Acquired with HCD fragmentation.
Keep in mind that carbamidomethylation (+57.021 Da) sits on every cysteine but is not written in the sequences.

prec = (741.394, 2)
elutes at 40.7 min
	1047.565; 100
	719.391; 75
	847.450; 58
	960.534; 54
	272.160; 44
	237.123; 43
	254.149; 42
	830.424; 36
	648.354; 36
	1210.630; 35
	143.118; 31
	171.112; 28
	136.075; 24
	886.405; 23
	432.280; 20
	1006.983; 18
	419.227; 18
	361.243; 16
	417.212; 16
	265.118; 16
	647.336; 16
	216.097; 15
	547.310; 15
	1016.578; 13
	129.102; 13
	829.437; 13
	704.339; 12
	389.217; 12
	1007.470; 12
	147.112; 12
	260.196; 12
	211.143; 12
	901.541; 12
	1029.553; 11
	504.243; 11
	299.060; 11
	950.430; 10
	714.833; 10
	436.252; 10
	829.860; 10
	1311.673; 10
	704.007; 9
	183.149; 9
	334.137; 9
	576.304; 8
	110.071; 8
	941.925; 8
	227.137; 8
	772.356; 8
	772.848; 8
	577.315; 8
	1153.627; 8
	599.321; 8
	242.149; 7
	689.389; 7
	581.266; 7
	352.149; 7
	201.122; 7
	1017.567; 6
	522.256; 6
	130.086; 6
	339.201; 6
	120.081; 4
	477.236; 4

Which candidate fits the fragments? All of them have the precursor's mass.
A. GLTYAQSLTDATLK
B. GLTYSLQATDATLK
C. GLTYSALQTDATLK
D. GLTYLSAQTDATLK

B, that is, GLTYSLQATDATLK.

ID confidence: almost certain
What each peak is: 147.112: y1 | 260.196: y2 | 361.243: y3 | 432.280: y4 | 547.310: y5 | 648.354: y6 | 719.391: y7 | 847.450: y8 | 960.534: y9 | 1047.565: y10 | 1210.630: y11 | 1311.673: y12 | 171.112: b2 | 272.160: b3 | 522.256: b5 | 129.102: y1-H2O | 130.086: y1-NH3 | 829.437: y8-H2O | 830.424: y8-NH3 | 1029.553: y10-H2O | 647.336: y12-H2O(2+) | 254.149: b3-H2O | 417.212: b4-H2O | 504.243: b5-H2O | 143.118: a2 | 201.122: internal-SL | 237.123: internal-TY-CO | 242.149: internal-LQ | 265.118: internal-TY | 334.137: internal-TYS-H2O | 352.149: internal-TYS | 136.075: Imm-Y